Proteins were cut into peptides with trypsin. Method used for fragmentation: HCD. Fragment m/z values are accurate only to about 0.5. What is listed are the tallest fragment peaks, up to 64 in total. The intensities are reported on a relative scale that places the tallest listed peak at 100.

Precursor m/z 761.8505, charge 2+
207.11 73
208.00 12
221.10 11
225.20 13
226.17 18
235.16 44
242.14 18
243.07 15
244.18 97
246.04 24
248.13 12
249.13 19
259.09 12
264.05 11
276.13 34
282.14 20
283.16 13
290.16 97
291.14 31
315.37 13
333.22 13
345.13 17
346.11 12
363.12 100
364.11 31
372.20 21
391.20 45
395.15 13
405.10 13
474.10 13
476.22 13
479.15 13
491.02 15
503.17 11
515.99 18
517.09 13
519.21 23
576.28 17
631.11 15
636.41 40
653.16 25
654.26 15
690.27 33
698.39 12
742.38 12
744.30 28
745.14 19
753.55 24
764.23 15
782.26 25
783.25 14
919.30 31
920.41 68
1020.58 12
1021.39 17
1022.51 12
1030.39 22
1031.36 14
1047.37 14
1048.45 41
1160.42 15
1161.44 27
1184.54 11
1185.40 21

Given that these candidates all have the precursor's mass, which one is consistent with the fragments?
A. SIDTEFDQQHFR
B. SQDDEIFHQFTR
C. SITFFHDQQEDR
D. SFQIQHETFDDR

D, SFQIQHETFDDR.

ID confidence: 99%
Labelled peaks:
290.16 y2
405.10 y3
653.16 y5
782.26 y6
919.30 y7
1047.37 y8
1160.42 y9
235.16 b2
363.12 b3
476.22 b4
764.23 y6-H2O
1030.39 y8-NH3
345.13 b3-H2O
207.11 a2
576.28 a5
364.11 b3 13C
783.25 y6 13C
1031.36 y8-NH3 13C